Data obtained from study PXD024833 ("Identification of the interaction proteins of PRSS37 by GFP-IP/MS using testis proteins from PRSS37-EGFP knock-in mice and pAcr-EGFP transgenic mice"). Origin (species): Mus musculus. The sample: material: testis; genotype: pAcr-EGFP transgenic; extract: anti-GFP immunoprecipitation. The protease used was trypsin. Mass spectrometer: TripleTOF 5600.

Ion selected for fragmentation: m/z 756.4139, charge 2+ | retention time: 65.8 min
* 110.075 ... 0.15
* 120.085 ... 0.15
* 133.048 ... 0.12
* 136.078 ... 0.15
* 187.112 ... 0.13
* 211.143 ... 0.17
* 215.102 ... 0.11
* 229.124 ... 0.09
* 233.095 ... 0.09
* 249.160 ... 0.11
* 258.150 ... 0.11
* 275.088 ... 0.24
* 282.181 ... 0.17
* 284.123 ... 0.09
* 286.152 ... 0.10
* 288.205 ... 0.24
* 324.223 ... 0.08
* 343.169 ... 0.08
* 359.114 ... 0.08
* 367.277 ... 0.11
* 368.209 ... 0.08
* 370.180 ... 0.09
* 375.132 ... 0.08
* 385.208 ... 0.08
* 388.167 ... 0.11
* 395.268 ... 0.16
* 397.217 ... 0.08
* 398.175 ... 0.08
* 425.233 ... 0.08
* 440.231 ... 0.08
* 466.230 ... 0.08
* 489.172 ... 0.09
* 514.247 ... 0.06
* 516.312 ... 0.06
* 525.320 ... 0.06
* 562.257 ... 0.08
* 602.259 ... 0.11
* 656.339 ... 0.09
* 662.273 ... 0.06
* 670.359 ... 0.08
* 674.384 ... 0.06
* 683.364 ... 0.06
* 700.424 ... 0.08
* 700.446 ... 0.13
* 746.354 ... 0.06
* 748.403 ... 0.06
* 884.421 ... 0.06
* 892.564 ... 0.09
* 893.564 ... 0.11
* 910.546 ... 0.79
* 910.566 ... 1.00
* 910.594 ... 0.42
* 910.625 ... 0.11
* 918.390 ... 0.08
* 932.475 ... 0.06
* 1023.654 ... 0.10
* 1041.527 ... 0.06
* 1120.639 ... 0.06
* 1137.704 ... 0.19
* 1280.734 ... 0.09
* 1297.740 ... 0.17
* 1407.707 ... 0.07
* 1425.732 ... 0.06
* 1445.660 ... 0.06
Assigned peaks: 288.205 y2, 516.312 y4, 700.446 y6, 910.566 y8, 1023.654 y9, 1137.704 y10, 1297.740 y11, 215.102 b2, 375.132 b3, 489.172 b4, 602.259 b5, 892.564 y8-H2O, 282.181 internal-PLA, 388.167 internal-C[Carbamidomethyl]NI
Candidate: DVC[Carbamidomethyl]NIPLAIVELR
Reliability: 99%
Modifications: carbamidomethylation on C3 | Chemical formula: C66H114N18O20S | Calculated mass: 1510.8177 Da | Precursor error: -3.0 ppm | Explained intensity: 32% | Cleavages seen: 7 of 12 | Taxon: Mus musculus | Neutral mass: 1510.813 Da | Order not fixed by the main ion series: D1-V2, P6-L7, A8-I9, V10-E11, L12-R13